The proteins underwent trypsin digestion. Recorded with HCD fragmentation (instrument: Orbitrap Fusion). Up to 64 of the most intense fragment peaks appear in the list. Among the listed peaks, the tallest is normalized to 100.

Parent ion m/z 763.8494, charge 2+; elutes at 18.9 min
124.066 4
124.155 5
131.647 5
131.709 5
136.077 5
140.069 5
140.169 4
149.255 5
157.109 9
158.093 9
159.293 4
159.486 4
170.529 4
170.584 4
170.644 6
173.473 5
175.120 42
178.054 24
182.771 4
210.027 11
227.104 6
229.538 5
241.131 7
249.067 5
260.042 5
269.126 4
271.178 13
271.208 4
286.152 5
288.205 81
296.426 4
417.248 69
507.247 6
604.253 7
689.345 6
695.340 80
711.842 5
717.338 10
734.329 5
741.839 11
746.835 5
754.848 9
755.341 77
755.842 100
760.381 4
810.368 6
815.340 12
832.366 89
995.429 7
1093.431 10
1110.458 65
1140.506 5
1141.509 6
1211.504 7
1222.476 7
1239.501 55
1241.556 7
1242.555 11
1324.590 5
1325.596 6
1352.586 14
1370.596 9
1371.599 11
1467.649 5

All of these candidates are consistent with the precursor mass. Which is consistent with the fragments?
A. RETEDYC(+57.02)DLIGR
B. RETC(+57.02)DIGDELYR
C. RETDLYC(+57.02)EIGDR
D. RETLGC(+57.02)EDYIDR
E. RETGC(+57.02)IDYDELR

E
Series b and y, matched ions: 6 for A, 8 for B, 6 for C, 8 for D and 16 for E.

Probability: 99%
Ion assignments: y(1) = 175.120, y(2) = 288.205, y(3) = 417.248, y(5) = 695.340, y(6) = 810.368, y(9) = 1140.506, y(10) = 1241.556, y(11) = 1370.596, b(2) = 286.152, b(5) = 604.253, b(6) = 717.338, b(7) = 832.366, b(8) = 995.429, b(9) = 1110.458, b(10) = 1239.501, b(11) = 1352.586, y(1)-18 = 157.109, y(1)-17 = 158.093, y(2)-17 = 271.178, b(2)-17 = 269.126, b(7)-17 = 815.340, b(9)-17 = 1093.431, b(10)-17 = 1222.476, a(6) = 689.345, a(10) = 1211.504, a(11) = 1324.590, precursor-18^2+ = 754.848, precursor-17^2+ = 755.341, imm(Y) = 136.077, precursor-17^2+ isotope = 755.842, y(9) isotope = 1141.509, y(10) isotope = 1242.555, a(11) isotope = 1325.596, y(11) isotope = 1371.599